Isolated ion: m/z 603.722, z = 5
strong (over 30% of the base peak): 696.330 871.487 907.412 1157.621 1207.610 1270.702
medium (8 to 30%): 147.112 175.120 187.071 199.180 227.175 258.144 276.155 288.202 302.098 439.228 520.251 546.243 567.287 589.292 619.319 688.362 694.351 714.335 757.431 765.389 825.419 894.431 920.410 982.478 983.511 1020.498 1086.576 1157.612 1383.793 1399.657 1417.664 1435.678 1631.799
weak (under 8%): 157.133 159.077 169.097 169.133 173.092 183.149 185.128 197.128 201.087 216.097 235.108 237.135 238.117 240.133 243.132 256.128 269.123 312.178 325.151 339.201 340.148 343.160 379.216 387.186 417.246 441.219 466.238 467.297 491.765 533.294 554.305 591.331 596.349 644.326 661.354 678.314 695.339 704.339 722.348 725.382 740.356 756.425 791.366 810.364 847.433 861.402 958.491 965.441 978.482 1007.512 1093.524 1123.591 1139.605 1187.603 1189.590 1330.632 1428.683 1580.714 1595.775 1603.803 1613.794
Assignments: 147.11 y1, 238.12 int PAS-H2O, 256.13 int PAS, 258.14 y2-H2O, 276.16 y2, 339.20 int QPI, 343.16 int PASS, 387.19 y3-H2O, 439.23 b4, 466.24 int TVHQ, 467.30 int PIQK, 491.77 y8-NH3++, 533.29 y4, 567.29 b5, 644.33 y5-NH3, 661.35 y5, 678.31 b6-H2O, 696.33 b6, 725.38 int PIQKEE, 756.43 y6-H2O, 871.49 y7, 1086.58 y9, 1093.52 b10, 1139.61 y10-H2O, 1157.61 y10, 1270.70 y11, 1330.63 b13-H2O, 1383.79 y12, 1417.66 b14-H2O, 1435.68 b14, 1603.80 a16, 1613.79 b16-H2O, 1631.80 b16
Best match: TTVHQEPDGKPASSPVILASQPIQKEEK [99%]
Theoretical neutral mass: 3013.5720 Da
Matched intensity: 39%
Cleavages seen: 14 of 27
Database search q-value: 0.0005
Observed mass: 3013.574 Da

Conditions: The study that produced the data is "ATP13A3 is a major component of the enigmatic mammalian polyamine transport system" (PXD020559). Species: Cricetulus griseus. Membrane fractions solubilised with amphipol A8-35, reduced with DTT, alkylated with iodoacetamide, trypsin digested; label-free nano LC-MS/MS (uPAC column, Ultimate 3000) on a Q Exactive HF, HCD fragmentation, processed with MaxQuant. The sample: strain: CHO cells; material: cells; extract: membrane fraction. Digestion: trypsin. Data were collected on Q Exactive HF. Fragment peaks have been charge-reduced to 1+ wherever their charge could be determined.